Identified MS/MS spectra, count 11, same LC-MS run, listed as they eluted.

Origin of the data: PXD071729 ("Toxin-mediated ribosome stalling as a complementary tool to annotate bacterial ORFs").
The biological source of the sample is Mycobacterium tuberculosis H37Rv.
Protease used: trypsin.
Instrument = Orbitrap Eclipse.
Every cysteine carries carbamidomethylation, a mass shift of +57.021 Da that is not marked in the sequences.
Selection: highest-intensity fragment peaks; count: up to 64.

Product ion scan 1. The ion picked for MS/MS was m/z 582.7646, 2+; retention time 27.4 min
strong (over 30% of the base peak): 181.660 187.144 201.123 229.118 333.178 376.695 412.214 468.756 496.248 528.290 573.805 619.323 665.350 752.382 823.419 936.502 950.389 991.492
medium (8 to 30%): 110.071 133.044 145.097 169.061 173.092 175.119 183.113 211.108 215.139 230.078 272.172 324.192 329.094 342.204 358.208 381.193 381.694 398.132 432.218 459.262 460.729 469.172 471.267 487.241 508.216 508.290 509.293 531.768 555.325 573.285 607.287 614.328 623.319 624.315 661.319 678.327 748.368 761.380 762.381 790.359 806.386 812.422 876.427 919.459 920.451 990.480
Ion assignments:
358.208 y3 +PNK
459.262 y4 +T
661.319 y6 +SD
790.359 y7 +E
950.389 y8 +C
215.139 b2 +TL
187.144 a2
133.044 imm C(cam)
Top hit: TLCESDTPNK
Estimated confidence: highly likely, 90%
Alternative assignments: none close
Calculated monoisotopic mass: 1163.5129 Da
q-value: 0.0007
Probably mixed in: EVLASHGAQPR (2+), giving y1 175.119, b2 229.118, y2 272.172, b3 342.204, y4 471.267, y5 528.290, y6 665.350, y7 752.382, y8 823.419, y9 936.502

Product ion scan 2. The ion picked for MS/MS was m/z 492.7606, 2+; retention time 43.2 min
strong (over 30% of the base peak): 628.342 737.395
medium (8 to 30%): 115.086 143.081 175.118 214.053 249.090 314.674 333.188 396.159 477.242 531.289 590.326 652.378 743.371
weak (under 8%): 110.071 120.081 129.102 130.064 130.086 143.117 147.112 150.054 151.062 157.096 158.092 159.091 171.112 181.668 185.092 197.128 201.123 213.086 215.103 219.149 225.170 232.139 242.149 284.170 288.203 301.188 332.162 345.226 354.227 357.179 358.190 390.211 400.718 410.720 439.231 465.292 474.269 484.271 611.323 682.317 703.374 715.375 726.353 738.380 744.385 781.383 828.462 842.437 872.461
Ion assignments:
175.118 y1 +R
288.203 y2 +L
345.226 y3 +G
474.269 y4 +E
531.289 y5 +G
628.342 y6 +P
314.674 y6^2
743.371 y7 +D
842.437 y8 +V
143.081 b2 +AA
242.149 b3 +V
357.179 b4 +D
158.092 y1-17
611.323 y6-17
726.353 y7-17
115.086 a2
143.117 int(AV-28)
171.112 int(AV)
185.092 int(DP-28)
213.086 int(DP)
215.103 int(VD)
Top hit: AAVDPGEGLR
Estimated confidence: almost certain, 99%
Alternative assignments: none close
Calculated monoisotopic mass: 983.5036 Da
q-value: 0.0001
Probably mixed in: TM(ox)FISGASR (2+), giving b2 249.090, y3 333.188, y4 390.211, b3 396.159, y5 477.242, y6 590.326, y7 737.395

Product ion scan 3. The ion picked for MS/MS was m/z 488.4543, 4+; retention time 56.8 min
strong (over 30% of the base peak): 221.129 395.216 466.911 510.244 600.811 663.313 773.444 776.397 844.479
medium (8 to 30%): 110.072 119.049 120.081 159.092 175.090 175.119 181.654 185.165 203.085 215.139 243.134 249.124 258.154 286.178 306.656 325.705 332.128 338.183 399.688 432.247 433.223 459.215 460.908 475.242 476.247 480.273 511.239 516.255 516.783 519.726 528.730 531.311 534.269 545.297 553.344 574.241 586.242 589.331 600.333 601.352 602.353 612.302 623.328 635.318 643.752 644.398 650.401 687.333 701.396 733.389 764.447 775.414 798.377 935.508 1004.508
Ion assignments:
175.119 y1 +R
338.183 y2 +Y
475.242 y3 +H
612.302 y4 +H
306.656 y4^2
399.688 y6^2 +AD
528.730 y8^2 +EE
586.242 y9^2 +D
643.752 y10^2 +D
249.124 b2 +TF
519.726 y8-18^2
221.129 a2
110.072 imm H
120.081 imm F
Top hit: TFVGEMDDEEADHHYR
Estimated confidence: almost certain, 99%
Alternative assignments: none close
Calculated monoisotopic mass: 1949.7850 Da
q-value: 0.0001
Probably mixed in: RFETELLDHM(ox)R (3+), giving b3 433.223, y3 459.215, b4 534.269, y4 574.241, b5 663.313, b6 776.397, b8 1004.508

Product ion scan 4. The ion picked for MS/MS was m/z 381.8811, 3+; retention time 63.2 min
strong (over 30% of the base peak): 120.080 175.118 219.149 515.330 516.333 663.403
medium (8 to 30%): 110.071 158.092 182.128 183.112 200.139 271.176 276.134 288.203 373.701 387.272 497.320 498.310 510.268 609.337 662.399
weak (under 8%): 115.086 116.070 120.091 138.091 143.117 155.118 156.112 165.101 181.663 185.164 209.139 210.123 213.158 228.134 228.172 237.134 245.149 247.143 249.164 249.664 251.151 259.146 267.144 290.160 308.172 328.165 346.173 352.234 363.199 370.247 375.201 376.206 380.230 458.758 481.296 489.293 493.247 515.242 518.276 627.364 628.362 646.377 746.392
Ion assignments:
175.118 y1 +R
363.199 y3 +ST
510.268 y4 +F
609.337 y5 +V
746.392 y6 +H
373.701 y6^2
458.758 y8^2 +GL
228.134 b2 +QV
158.092 y1-17
346.173 y3-17
493.247 y4-17
210.123 b2-18
267.144 b3-18
380.230 b4-18
518.276 b5-17
259.146 b5-18^2
200.139 a2
376.206 precursor-17^3
308.172 int(GLH)
110.071 imm H
120.080 imm F
Top hit: QVGLHVFSTR
Estimated confidence: almost certain, 99%
Alternative assignments: none close
Calculated monoisotopic mass: 1142.6196 Da
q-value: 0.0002

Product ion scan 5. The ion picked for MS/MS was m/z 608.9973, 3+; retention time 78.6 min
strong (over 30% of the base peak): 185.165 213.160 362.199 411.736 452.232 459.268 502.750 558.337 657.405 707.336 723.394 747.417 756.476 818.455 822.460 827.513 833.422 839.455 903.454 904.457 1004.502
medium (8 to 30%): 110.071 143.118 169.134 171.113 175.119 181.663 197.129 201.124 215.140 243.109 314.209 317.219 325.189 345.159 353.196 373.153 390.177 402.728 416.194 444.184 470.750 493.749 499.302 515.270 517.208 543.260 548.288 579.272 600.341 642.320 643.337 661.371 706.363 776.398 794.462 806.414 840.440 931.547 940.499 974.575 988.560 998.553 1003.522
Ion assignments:
317.219 y3 +IGK
548.288 y5 +CA
661.371 y6 +I
776.398 y7 +D
833.422 y8 +G
904.457 y9 +A
1003.522 y10 +V
723.394 b7
362.199 b7^2
822.460 b8 +V
411.736 b8^2
493.749 y10-17^2
706.363 b7-17
353.196 b7-18^2
402.728 b8-18^2
794.462 a8
345.159 int(ICA)
Top hit: QQRPAAAVVAGDICAIGK
Estimated confidence: highly likely, 90%
Alternative assignments: none close
Calculated monoisotopic mass: 1823.9676 Da
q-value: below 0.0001
Probably mixed in: AGNFAVVVGINR (2+), giving y1 175.119, b3 243.109, b4 390.177, y4 459.268, y5 558.337, y6 657.405, y7 756.476, y8 827.513, y9 974.575

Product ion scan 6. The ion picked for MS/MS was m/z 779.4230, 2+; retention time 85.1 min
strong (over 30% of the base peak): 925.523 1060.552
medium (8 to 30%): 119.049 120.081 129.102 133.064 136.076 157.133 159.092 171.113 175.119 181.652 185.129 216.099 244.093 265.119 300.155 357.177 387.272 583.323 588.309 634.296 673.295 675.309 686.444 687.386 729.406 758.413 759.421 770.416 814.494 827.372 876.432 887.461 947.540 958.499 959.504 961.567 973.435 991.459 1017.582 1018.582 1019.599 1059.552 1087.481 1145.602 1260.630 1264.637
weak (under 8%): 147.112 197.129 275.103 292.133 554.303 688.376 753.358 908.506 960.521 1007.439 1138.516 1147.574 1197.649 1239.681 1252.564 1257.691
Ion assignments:
175.119 y1 +R
729.406 y6
925.523 y8 +PV
1145.602 y10 +GY
1260.630 y11 +D
185.129 b2 +AL
908.506 y8-17
157.133 a2
770.416 precursor-18^2
136.076 imm Y
Top hit: ALLDGYPVGQLQQR
Estimated confidence: highly likely, 90%
Alternative assignments: none close
Calculated monoisotopic mass: 1556.8311 Da
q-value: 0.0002
Probably mixed in: EYGFTAEAVAAAAER (2+), giving y6 588.309, y8 758.413, y9 887.461, y10 958.499, y11 1059.552

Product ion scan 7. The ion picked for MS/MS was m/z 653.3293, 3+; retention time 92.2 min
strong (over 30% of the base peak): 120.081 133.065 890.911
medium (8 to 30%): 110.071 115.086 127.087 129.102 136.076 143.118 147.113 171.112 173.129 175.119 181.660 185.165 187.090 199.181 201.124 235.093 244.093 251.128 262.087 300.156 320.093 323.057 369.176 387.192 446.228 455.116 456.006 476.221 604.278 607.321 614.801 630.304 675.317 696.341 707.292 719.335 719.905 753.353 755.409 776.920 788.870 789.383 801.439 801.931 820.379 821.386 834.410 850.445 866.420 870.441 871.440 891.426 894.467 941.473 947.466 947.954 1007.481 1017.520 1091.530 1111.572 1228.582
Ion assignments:
147.113 y1 +K
755.409 y7
870.441 y8 +D
941.473 y9 +A
1111.572 y11 +GI
1017.520 b10
129.102 y1-18
235.093 a2
110.071 imm H
871.440 y8 iso1
Top hit: MMLAAESLGIADGATELHK
Estimated confidence: highly likely, 90%
Alternative assignments: none close
Calculated monoisotopic mass: 1956.9649 Da
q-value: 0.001

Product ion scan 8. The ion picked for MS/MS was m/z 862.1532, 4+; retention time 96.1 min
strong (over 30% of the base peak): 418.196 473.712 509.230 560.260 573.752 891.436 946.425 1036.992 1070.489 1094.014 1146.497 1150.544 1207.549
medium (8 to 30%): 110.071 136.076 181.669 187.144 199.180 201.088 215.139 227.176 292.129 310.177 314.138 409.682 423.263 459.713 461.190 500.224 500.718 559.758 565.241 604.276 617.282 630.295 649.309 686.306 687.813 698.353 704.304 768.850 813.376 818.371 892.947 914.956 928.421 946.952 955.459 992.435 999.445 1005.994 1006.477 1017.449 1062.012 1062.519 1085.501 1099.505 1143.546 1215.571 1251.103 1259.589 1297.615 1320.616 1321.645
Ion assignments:
310.177 y2 +YK
423.263 y3 +L
698.353 y5 +M(ox)Q
813.376 y6 +D
928.421 y7 +D
999.445 y8 +A
500.224 y8^2
1070.489 y9 +A
1207.549 y10 +H
604.276 y10^2
1320.616 y11 +L
891.436 y15^2
955.459 y16^2 +Q
1036.992 y17^2 +Y
1094.014 y18^2 +N
1150.544 y19^2 +I
461.190 b4
560.260 b5 +V
617.282 b6 +G
704.304 b7 +S
409.682 b9^2 +GG
946.425 b10 +Q
473.712 b10^2
1017.449 b11 +A
509.230 b11^2
1146.497 b12 +E
573.752 b12^2
1259.589 b13 +I
630.295 b13^2
768.850 b15^2 +NY
1143.546 y10-64
946.952 y16-17^2
1062.012 y18-64^2
1085.501 y18-17^2
314.138 b3-18
686.306 b7-18
500.718 b11-17^2
565.241 b12-17^2
1215.571 b23-17^2
1251.103 b24-17^2
199.180 int(LL-28)
201.088 int(AE)
227.176 int(LL)
292.129 int(YQ)
110.071 imm H
136.076 imm Y
1062.519 y18-64^2 iso1
Top hit: GHHEVGSGGQAEINYQFNSLLHAADDM(ox)QLYK
Estimated confidence: almost certain, 99%
Alternative assignments: none close
Calculated monoisotopic mass: 3444.5793 Da
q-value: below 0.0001

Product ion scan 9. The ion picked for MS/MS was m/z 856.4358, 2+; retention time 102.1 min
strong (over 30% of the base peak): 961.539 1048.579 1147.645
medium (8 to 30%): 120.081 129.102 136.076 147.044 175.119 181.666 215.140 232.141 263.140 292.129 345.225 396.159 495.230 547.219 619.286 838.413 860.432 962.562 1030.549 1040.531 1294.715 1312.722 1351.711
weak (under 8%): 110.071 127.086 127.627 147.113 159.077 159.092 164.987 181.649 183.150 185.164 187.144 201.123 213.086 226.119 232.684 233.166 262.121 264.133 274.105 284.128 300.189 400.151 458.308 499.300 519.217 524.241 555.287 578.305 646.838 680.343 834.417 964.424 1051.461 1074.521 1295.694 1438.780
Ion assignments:
175.119 y1 +R
232.141 y2 +G
345.225 y3 +I
458.308 y4 +I
961.539 y9
1048.579 y10 +S
1147.645 y11 +V
1294.715 y12 +F
1438.780 y14 +SG
159.077 b2 +TG
274.105 b3 +D
400.151 b5-18
547.219 b6-18
292.129 int(SGF)
120.081 imm F
Top hit: TGDSGFVSGGELFIIGR
Estimated confidence: almost certain, 99%
Alternative assignments: none close
Calculated monoisotopic mass: 1710.8577 Da
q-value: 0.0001

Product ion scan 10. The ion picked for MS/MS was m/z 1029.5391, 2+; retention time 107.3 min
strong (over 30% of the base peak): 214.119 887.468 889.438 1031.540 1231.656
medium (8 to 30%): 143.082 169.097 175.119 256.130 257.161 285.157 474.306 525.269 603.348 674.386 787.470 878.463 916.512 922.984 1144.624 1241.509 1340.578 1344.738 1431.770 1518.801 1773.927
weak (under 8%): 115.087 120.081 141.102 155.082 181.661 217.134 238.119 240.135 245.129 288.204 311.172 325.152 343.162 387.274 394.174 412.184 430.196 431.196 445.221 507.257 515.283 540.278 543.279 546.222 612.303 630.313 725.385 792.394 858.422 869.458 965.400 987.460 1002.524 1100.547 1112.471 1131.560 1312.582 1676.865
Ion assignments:
175.119 y1 +R
288.204 y2 +I
387.274 y3 +V
474.306 y4 +S
603.348 y5 +E
674.386 y6 +A
787.470 y7 +I
916.512 y8 +E
1031.540 y9 +D
1144.624 y10 +L
1231.656 y11 +S
1344.738 y12 +L
1431.770 y13 +S
1518.801 y14 +S
1676.865 y16 +GT
1773.927 y17 +P
887.468 y17^2
922.984 y18^2 +A
143.082 b2 +AA
214.119 b3 +A
285.157 b4 +A
540.278 b7 +PGT
878.463 y17-18^2
115.087 a2
257.161 a4
141.102 int(AP-28)
155.082 int(PG)
169.097 int(AP)
238.119 int(PGT-18)
240.135 int(AAP)
256.130 int(PGT)
311.172 int(AAAP)
343.162 int(PGTS)
430.196 int(PGTSS)
543.279 int(PGTSSL)
Top hit: AAAAPGTSSLSLDEIAESVIR
Estimated confidence: almost certain, 99%
Alternative assignments: none close
Calculated monoisotopic mass: 2057.0641 Da
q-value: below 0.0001
Probably mixed in: YRTDNGEEFEVPFADDAEIPGTWLCR (3+), giving y7 889.438, b8 965.400, y8 1002.524, b9 1112.471, y9 1131.560, b10 1241.509, b11 1340.578

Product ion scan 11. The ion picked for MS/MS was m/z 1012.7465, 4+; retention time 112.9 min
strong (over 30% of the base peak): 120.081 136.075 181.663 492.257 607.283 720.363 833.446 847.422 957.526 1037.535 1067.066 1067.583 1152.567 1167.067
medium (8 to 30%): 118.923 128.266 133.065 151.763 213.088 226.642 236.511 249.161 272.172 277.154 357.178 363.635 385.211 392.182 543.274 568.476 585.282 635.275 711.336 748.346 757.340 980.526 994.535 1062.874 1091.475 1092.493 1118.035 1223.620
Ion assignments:
272.172 y2 +PR
492.257 y4 +GY
607.283 y5 +D
720.363 y6 +L
833.446 y7 +I
980.526 y8 +F
1037.535 y9 +G
277.154 b2 +YL
392.182 b3 +D
635.275 b6 +AGD
748.346 b7 +L
847.422 b8 +V
249.161 a2
213.088 int(PD)
357.178 int(NEL)
385.211 int(GDLV)
120.081 imm F
136.075 imm Y
Top hit: YLDAGDLVPSDLTNELVDDRLNNPDAANGFILDGYPR
Estimated confidence: highly likely, 90%
Alternative assignments: none close
Calculated monoisotopic mass: 4046.9498 Da
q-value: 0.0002